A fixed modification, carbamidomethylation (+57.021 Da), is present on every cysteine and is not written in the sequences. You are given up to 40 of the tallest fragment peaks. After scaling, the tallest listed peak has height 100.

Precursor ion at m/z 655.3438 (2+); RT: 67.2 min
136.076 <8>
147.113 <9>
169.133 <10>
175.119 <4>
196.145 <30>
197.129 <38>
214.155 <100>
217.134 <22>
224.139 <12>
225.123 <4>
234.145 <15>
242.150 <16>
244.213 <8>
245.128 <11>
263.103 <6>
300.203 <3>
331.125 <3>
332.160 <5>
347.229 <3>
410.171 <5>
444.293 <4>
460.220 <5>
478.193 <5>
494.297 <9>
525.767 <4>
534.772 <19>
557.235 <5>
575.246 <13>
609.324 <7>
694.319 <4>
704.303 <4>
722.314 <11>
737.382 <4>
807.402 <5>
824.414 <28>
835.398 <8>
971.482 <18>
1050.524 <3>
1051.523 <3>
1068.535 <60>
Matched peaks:
147.113: y1
214.155: a2
217.134: internal-PF-CO
224.139: b2-H2O
225.123: b2-NH3
234.145: y2
242.150: b2
245.128: internal-PF
263.103: internal-DF
331.125: internal-SQD
332.160: internal-PFS
347.229: y3
460.220: internal-PFSQ
478.193: internal-FSQD
494.297: y4
525.767: y9-H2O^2+
534.772: y9^2+
575.246: internal-PFSQD
609.324: y5
722.314: internal-PFSQDF
737.382: y6
824.414: y7
971.482: y8
1050.524: y9-H2O
1051.523: y9-H2O 13C
1068.535: y9
Peptide: QIPFSQDFISK
Assignment confidence: near certain
Close rivals: -
PTMs: none
Elemental formula: C61H92N14O18
Monoisotopic mass: 1308.6714 Da
Share of listed intensity explained: 75%
Bonds covered: 9 of 10
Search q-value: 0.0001
Source protein: Ral GTPase-activating protein subunit alpha/beta N-terminal domain-containing protein (EHI_140360, C4M484)
Protein's organism: Entamoeba histolytica
Precursor neutral mass: 1308.673 Da
Order taken from the database: Q1-I2

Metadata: This sample is of Entamoeba histolytica HM-1:IMSS origin. Sample details: strain: HM-1:IMSS; material: trophozoites; genotype: HA-EhRacM overexpression; treatment: DSP crosslinking; medium: BIS medium; extract: anti-HA co-immunoprecipitation eluate. The digestion used trypsin. Data were collected on Orbitrap Fusion Lumos.